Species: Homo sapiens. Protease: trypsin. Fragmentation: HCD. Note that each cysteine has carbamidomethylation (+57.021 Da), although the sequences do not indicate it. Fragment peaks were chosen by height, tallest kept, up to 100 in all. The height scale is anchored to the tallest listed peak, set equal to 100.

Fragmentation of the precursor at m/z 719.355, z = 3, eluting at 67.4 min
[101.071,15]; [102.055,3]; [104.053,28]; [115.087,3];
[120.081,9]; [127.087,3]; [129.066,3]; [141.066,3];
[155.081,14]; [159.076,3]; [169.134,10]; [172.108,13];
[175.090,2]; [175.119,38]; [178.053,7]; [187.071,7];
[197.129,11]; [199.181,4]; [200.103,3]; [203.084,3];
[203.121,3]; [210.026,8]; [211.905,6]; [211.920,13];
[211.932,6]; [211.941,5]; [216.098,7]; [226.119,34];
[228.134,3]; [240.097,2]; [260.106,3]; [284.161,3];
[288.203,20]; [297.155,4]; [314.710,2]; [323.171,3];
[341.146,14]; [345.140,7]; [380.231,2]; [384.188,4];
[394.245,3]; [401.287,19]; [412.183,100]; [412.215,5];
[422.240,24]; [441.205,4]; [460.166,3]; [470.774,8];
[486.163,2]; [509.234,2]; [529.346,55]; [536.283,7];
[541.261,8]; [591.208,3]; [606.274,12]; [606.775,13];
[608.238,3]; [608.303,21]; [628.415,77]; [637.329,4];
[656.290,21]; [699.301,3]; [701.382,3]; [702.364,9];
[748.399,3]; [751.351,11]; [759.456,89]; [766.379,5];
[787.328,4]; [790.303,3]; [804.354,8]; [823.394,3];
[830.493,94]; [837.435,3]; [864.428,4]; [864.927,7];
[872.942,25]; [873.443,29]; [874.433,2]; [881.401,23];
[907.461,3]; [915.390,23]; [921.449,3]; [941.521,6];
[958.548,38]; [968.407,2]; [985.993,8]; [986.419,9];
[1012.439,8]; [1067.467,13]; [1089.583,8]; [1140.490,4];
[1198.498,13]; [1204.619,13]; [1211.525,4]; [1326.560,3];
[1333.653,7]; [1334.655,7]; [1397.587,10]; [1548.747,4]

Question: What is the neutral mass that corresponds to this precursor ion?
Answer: 2155.043 Da, i.e. (m/z − 1.00728) × 3.

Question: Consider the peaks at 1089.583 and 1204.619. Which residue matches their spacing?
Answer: A residue mass of 115.027, that of aspartate (D), matches the observed gap of 115.036.

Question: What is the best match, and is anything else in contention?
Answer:
  ADPGAPVSQEDMQAMVQLIR 0.99

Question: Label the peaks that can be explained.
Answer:
imm Q: 101.071
imm E: 102.055
imm M: 104.053
internal PG-CO: 127.087
internal GA: 129.066
internal PG: 155.081
a2: 159.076
internal PV-CO: 169.134
internal QA-CO: 172.108
internal AM-CO: 175.090
y1: 175.119
b2: 187.071
internal PV: 197.129
internal QA: 200.103
internal AM: 203.084
internal SQ: 216.098
internal PGA: 226.119
internal VQ: 228.134
internal MQ: 260.106
internal PVS: 284.161
y2: 288.203
y5++: 314.710
internal PGAP: 323.171
b4: 341.146
internal SQE: 345.140
y6++: 380.231
a5: 384.188
y3: 401.287
b5: 412.183
internal PGAPV: 422.240
internal SQED: 460.166
b6: 509.234
y4: 529.346
internal PVSQE: 541.261
b7: 608.303
y5: 628.415
internal PVSQED: 656.290
y6: 759.456
b9: 823.394
y7: 830.493
y15-NH3++: 864.428
y15-NH3++ isotope: 864.927
y15++: 872.942
y15++ isotope: 873.443
y8-NH3: 941.521
y8: 958.548
b11: 1067.467
y9: 1089.583
b12: 1198.498
y10: 1204.619
b13: 1326.560
y11: 1333.653
y11 isotope: 1334.655
y13: 1548.747

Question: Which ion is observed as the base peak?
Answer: That peak, m/z 412.183, is b5: the first 5 residues (ADPGA), charge 1+.

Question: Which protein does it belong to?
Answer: Peroxisome proliferator-activated receptor gamma coactivator 1-beta (PPARGC1B, Q86YN6), residues 273 to 292.

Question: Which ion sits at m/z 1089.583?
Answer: m/z 1089.583 corresponds to y9, i.e. the last 9 residues (MQAMVQLIR), charge 1+.